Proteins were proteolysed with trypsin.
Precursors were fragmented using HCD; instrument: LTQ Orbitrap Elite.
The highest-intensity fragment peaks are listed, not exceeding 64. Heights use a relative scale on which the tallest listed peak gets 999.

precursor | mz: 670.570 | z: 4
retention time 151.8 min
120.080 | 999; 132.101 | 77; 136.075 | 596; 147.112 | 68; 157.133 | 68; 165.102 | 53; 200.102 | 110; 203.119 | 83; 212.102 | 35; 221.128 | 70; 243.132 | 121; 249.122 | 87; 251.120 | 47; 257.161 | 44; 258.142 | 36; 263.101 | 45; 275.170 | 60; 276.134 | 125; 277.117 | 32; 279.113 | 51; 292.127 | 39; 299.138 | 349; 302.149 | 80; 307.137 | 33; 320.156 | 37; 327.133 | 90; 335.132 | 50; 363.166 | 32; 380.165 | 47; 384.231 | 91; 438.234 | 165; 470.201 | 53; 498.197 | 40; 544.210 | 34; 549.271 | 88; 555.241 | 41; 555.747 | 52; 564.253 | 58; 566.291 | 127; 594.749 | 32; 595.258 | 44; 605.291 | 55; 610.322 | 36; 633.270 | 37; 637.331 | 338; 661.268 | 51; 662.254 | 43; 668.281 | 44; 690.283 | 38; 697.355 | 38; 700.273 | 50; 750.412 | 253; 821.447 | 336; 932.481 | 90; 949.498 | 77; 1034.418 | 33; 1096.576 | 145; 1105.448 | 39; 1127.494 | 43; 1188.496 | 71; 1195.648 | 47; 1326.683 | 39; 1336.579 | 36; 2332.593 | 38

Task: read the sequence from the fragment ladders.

The precursor ion (m/z 670.570, charge 4+) has a neutral mass of 2678.251 Da.

In the y series, reading runs from the C-terminus and begins at water plus a proton (19.018):
y1 147.112: +128.094 = K
y2 275.170: +128.058 = Q
y3 438.234: +163.064 = Y
y4 566.291: +128.057 = Q
y5 637.331: +71.040 = A
y6 750.412: +113.081 = L/I
y7 821.447: +71.035 = A
y8 949.498: +128.051 = Q
y9 1096.576: +147.078 = F
y10 1195.648: +99.072 = V
y11 1326.683: +131.035 = M
Whole peptide (MH+) minus the last y ion: 1352.58 = a gap of unknown composition

For the b series, read from the N-terminus and start from a proton (1.007):
b2 327.133: +326.126 = maybe Y + Y
b? 498.197: +171.064 = a gap consistent with G + N
b? 661.268: +163.071 = Y
b? 1034.418: +373.150 = a gap of unknown composition
b? 1105.448: +71.030 = A

Joining the ladders at b 1105.448 and y 1326.683: 248.13 = a gap consistent with F + T

The steps fix [gap 326.126][gap 171.064]Y[gap 373.150]A[gap 248.13]MVFQALAQYQK, where a mass stands for residues that they leave open. L = Leu or Ile.

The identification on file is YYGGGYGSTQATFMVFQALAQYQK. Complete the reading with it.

326.126 = YY (calculated 326.127)
171.064 = GGG (calculated 171.064)
373.150 = GSTQ (calculated 373.160)
248.13 = TF (calculated 248.116)
Its calculated mass is 2678.248 Da, and the precursor gives 2678.251.

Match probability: 0.99
Fragment annotation:
120.080  F immonium
136.075  Y immonium
147.112  y1
200.102  int. QA
221.128  int. TF-CO
249.122  int. TF
251.120  int. FM-CO
257.161  y2-H2O
258.142  y2-NH3
275.170  y2
276.134  int. FQ
279.113  int. FM
292.127  int. QY
299.138  a2
327.133  b2
335.132  int. YGGG
363.166  int. AQY
380.165  int. TFM
438.234  y3
470.201  a5
498.197  b5
549.271  y4-NH3
566.291  y4
637.331  y5
661.268  b6
700.273  b7-H2O
750.412  y6
821.447  y7
932.481  y8-NH3
949.498  y8
1034.418  b10
1096.576  y9
1105.448  b11
1188.496  b12-H2O
1195.648  y10
1326.683  y11